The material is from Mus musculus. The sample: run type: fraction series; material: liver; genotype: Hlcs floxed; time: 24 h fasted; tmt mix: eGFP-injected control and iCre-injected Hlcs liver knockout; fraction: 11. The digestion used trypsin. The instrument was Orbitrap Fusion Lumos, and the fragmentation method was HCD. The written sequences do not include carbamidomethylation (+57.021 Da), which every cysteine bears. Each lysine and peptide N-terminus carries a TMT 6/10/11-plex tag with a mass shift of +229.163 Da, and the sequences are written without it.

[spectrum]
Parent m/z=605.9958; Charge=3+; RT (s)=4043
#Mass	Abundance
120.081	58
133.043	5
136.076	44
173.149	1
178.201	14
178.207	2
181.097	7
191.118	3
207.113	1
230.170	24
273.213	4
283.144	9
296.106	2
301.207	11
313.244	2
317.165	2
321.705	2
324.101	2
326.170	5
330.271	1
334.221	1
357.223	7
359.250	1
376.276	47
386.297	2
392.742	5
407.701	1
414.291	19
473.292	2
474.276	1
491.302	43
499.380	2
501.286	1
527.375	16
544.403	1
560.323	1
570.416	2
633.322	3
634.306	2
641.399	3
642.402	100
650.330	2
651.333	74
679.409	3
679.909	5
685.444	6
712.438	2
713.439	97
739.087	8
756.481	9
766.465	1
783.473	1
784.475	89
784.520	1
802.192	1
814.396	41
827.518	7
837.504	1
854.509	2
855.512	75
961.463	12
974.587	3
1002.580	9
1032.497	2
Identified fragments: 376.28 y1 +K | 491.30 y2 +D | 651.33 y3 +C | 326.17 y3++ | 814.40 y4 +Y | 407.70 y4++ | 961.46 y5 +F | 1032.50 y6 +A | 301.21 b1 +A | 414.29 b2 +L | 527.38 b3 +L | 642.40 b4 +D | 713.44 b5 +A | 784.48 b6 +A | 855.51 b7 +A | 1002.58 b8 +F | 359.25 y1-NH3 | 473.29 y2-H2O | 474.28 y2-NH3 | 633.32 y3-H2O | 634.31 y3-NH3 | 317.17 y3-H2O++ | 766.47 b6-H2O | 837.50 b7-H2O | 273.21 a1 | 386.30 a2 | 499.38 a3 | 685.44 a5 | 756.48 a6 | 827.52 a7 | 974.59 a8 | 296.11 int(YC-CO) | 324.10 int(YC) | 120.08 imm F | 133.04 imm C(cam) | 136.08 imm Y | 230.17 intact tag
ID: ALLDAAAFYCDK (confidence 99%)
PTMs: only the fixed ones | Molecular formula: C77[13C]8H132N16[15N]2O23S | Monoisotopic mass: 1814.9643 Da | Precursor mass error: +0.7 ppm | Explained intensity: 90% | Observed mass: 1814.966 Da